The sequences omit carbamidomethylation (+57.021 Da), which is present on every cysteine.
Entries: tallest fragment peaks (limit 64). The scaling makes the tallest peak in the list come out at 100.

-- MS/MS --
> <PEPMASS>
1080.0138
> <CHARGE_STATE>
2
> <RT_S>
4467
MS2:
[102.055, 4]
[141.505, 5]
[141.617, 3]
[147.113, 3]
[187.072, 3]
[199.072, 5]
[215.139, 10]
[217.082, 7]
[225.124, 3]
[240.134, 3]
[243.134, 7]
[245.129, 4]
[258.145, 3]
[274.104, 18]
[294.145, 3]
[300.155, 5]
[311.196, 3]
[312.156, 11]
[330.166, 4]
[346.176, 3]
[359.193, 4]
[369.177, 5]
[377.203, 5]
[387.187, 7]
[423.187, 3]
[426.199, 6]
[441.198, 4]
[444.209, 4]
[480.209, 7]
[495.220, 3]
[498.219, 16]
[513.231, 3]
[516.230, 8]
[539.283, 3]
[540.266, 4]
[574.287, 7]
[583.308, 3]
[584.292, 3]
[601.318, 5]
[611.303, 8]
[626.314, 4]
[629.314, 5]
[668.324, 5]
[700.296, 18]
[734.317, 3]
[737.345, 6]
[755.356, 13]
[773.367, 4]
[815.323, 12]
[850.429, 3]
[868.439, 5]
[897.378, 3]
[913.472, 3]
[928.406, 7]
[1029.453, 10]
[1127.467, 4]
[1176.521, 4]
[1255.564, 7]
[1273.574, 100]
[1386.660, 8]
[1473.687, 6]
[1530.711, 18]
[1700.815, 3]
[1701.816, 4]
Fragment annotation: 1273.574 -> y10, 700.296 -> y5, 274.104 -> internal SEG, 1530.711 -> y13, 498.219 -> b5-H2O, 755.356 -> b8-H2O, 815.323 -> y6, 312.156 -> b3-H2O, 1029.453 -> y8, 215.139 -> a2, 611.303 -> b6-H2O, 1386.660 -> y11, 516.230 -> b5, 387.187 -> internal LSEG, 243.134 -> b2, 217.082 -> internal SE, 1255.564 -> y10-H2O, 574.287 -> internal PFTLD, 928.406 -> y7, 737.345 -> y12^2, 1473.687 -> y12, 199.072 -> internal SE-H2O, 601.318 -> a6, 300.155 -> internal EGL, 629.314 -> b6, 668.324 -> b7-H2O, 377.203 -> y3, 868.439 -> b9-H2O, 773.367 -> b8, 540.266 -> y4, 441.198 -> b4-H2O, 1176.521 -> y9, 330.166 -> b3, 1701.816 -> y15 isotope, 245.129 -> internal PF, 359.193 -> y3-H2O, 102.055 -> a1, 1700.815 -> y15, 258.145 -> y2-H2O, 346.176 -> internal PFT, 147.113 -> y1, 734.317 -> internal PFTLDC, 187.072 -> internal EG, 225.124 -> b2-H2O
Candidate: ELSEGLGSIPFTLDCYTEK 99%
Mass error: -0.4 ppm
Bonds covered: 16 of 18
Protein: Uncharacterized protein LOC116289999 (LOC116289999, A0A6P8HJQ9)
Order taken from the database: E1-L2, T17-E18

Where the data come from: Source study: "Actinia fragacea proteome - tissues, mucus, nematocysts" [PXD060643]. The sample was sourced from Actinia fragacea. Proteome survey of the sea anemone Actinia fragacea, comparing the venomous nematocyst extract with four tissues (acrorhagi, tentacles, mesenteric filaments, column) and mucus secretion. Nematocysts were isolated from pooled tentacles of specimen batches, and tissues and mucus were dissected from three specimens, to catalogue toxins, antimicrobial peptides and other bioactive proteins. Experimental condition: extract: SDT buffer protein extract, trypsin digest. Protein cleavage by trypsin. MS2 spectra: HCD, acquired on Q Exactive HF.